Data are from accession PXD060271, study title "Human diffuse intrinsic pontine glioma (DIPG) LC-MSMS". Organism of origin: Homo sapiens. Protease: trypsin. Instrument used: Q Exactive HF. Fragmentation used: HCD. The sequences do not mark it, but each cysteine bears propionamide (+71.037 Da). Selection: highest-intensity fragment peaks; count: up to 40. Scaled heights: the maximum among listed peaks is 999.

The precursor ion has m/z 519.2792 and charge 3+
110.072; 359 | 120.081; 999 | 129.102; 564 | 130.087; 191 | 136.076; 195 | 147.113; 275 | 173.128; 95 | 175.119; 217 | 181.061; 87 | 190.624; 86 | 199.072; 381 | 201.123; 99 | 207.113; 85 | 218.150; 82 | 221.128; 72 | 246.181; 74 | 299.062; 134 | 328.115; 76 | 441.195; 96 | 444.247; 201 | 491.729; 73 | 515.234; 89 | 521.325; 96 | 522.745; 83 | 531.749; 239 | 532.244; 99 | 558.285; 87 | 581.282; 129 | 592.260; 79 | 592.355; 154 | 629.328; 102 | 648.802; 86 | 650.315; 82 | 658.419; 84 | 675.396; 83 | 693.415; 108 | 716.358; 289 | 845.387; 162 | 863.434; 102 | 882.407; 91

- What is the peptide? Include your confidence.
  GRPPIATFSANPEAK (99%)

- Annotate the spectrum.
  120.081 [imm F], 129.102 [y1-H2O], 130.087 [y1-NH3], 147.113 [y1], 201.123 [y2-NH3], 218.150 [y2], 444.247 [y4], 521.325 [b5], 558.285 [y5], 592.355 [b6], 629.328 [y6], 675.396 [b7-H2O], 693.415 [b7], 716.358 [y7], 863.434 [y8]

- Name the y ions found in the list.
  y1, y2, y4, y5, y6, y7 and y8.

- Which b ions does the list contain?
  b5, b6 and b7.